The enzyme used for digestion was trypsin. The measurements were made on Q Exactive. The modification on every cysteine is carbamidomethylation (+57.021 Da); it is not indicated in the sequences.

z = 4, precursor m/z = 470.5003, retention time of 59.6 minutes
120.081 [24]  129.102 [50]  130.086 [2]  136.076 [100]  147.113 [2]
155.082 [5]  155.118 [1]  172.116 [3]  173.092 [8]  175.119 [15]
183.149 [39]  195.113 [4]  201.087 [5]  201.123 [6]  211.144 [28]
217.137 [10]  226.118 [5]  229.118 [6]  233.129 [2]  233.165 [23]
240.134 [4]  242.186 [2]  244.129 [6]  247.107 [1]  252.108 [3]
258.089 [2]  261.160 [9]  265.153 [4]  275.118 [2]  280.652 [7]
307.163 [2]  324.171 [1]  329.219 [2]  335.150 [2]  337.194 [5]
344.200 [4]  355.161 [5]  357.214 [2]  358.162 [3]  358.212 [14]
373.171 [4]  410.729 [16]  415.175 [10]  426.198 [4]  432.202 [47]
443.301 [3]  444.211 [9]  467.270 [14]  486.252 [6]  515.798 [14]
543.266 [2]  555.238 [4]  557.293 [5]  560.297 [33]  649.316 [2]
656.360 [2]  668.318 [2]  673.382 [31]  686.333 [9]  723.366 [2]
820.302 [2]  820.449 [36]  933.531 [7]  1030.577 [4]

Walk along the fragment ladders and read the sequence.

The precursor appears at m/z 470.5003 with charge 4+; its neutral mass is 1877.972 Da.

Stepping through the y ions from the C-terminus, beginning from water plus a proton (19.018):
y1 175.119: +156.101 = R
y2 335.150: +160.031 = C(+57.02)
y3 432.202: +97.052 = P
y4 560.297: +128.095 = K
y5 673.382: +113.085 = L/I
y6 820.449: +147.067 = F
y7 933.531: +113.082 = L/I
y8 1030.577: +97.046 = P
Subtract the last y ion from the whole peptide (MH+): 848.40 = a stretch that the mass alone does not identify

b fragments, read from the N-terminus, starting with one proton (1.007):
b2 201.087: +200.080 = possibly A + E (order not shown)
b4 444.211: +243.124 = possibly D + K, or R + S (order not shown)
b5 557.293: +113.082 = L/I
b6 686.333: +129.040 = E

Given the precursor mass, the b ion at 686.333 and the y ion at 1030.577 break bonds that are 163.08 apart: Y

Putting the steps together: [200.080 Da][243.124 Da]LEYPLFLKPCR. This is not a full sequence. L is written for L/I.

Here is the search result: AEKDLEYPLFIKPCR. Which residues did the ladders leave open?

AE weighs 200.080, for the gap of 200.080.
KD weighs 243.122, for the gap of 243.124.
Calculated mass 1877.971 Da; observed 1877.972 Da.

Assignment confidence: confident
Labelled peaks:
imm(F)	120.081
imm(Y)	136.076
a_2	173.092
y_1	175.119
internal-PL-CO	183.149
b_2	201.087
internal-DL-CO	201.123
internal-PL	211.144
internal-DL	229.118
internal-LF-CO	233.165
internal-IK	242.186
internal-KD	244.129
internal-PC	258.089
internal-LF	261.160
y_4^2	280.652
y_2	335.150
y_5^2	337.194
y_8^3	344.200
internal-EKD-H2O	355.161
internal-KDL	357.214
internal-DLE	358.162
internal-PLF	358.212
internal-EKD	373.171
y_6^2	410.729
y_3-NH3	415.175
b_4-H2O	426.198
y_3	432.202
b_4	444.211
y_7^2	467.270
internal-EKDL	486.252
y_8^2	515.798
y_4-NH3	543.266
b_5	557.293
y_4	560.297
y_5-NH3	656.360
y_5	673.382
b_6	686.333
y_6	820.449
y_7	933.531
y_8	1030.577